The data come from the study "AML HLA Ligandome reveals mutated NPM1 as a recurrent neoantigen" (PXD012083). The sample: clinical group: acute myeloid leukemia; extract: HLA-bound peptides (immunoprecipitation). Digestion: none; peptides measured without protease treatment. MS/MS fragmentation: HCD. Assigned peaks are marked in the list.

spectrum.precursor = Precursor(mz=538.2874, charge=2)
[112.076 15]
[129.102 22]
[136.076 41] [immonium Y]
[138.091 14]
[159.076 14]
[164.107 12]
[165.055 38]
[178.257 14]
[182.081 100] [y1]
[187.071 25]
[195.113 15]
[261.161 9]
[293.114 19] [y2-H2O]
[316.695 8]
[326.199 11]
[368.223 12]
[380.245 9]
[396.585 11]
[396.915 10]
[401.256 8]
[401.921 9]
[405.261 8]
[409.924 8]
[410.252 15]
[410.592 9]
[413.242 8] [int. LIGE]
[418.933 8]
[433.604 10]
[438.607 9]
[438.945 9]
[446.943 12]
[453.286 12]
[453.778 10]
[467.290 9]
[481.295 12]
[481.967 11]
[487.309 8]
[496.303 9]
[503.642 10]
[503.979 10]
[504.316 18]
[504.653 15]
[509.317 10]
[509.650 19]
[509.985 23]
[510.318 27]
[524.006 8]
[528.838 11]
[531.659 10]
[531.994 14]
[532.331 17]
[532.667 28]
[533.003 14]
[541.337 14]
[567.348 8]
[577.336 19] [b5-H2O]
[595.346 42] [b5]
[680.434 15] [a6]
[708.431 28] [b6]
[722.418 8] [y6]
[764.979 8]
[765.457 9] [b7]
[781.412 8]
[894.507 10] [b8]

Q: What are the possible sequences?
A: [Gln->pyro-Glu]-QELKLIGEY 0.99